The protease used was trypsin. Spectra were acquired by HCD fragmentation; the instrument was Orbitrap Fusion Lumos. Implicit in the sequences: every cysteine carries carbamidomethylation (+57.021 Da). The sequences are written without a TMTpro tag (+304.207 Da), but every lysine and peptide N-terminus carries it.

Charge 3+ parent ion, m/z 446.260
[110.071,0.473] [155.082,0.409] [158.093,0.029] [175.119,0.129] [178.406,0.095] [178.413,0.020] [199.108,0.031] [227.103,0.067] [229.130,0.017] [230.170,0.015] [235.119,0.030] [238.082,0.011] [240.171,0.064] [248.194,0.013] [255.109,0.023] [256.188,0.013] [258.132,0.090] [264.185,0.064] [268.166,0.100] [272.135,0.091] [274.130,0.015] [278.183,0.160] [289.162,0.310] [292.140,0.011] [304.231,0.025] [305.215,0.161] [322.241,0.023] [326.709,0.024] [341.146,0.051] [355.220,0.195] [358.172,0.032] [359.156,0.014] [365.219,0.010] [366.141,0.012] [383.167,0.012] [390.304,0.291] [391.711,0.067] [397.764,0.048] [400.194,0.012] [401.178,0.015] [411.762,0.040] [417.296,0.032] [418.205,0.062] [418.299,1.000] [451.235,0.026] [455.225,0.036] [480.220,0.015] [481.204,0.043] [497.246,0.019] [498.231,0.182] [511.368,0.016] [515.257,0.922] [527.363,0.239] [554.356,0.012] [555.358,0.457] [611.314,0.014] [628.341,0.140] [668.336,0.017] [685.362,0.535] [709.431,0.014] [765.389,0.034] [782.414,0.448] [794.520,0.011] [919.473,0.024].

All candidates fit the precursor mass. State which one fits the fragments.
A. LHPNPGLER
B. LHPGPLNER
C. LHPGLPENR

C (LHPGLPENR). b and y ions matched to peaks: 9 for A, 13 for B and 17 for C.

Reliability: almost certain
Identified fragments: 110.07 -> imm H; 155.08 -> int(PG); 158.09 -> y1-NH3; 175.12 -> y1; 199.11 -> int(PE-CO); 227.10 -> int(PE); 235.12 -> int(HP); 258.13 -> y4++; 268.17 -> int(PGL); 272.14 -> y2-NH3; 278.18 -> b2++; 289.16 -> y2; 292.14 -> int(HPG); 305.22 -> whole tag; 326.71 -> b3++; 341.15 -> int(PEN); 355.22 -> b4++; 365.22 -> int(PGLP); 390.30 -> a1; 391.71 -> y7++; 400.19 -> y3-H2O; 401.18 -> y3-NH3; 411.76 -> b5++; 418.21 -> y3; 418.30 -> b1; 451.24 -> y8-H2O++; 497.25 -> y4-H2O; 498.23 -> y4-NH3; 515.26 -> y4; 527.36 -> a2; 555.36 -> b2; 611.31 -> y5-NH3; 628.34 -> y5; 668.34 -> y6-NH3; 685.36 -> y6; 709.43 -> b4; 765.39 -> y7-NH3; 782.41 -> y7; 919.47 -> y8